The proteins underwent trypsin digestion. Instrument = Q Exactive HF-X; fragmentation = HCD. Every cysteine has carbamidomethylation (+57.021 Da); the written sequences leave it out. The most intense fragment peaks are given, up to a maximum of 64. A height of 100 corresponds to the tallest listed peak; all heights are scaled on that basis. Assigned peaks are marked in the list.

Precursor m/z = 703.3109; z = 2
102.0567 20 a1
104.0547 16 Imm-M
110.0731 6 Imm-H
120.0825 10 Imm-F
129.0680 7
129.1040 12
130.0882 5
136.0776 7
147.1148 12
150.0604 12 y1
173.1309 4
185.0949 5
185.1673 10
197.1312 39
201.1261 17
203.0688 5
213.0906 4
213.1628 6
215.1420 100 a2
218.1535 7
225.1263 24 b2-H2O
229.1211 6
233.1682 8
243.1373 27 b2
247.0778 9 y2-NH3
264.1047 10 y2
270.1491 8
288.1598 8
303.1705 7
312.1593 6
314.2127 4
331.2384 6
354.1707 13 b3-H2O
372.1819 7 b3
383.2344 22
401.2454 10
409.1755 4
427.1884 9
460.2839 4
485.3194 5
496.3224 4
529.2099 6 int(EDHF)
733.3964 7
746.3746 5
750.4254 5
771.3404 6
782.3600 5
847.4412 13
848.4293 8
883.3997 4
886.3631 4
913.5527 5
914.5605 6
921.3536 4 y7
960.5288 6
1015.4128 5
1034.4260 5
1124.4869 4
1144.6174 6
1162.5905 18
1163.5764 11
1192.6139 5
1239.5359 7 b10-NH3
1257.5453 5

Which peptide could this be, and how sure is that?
{"EIELEDHFENM": "99%"}

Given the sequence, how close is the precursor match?
The m/z should be 703.3006 in theory, so the error is +14.6 ppm.

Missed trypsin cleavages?
None.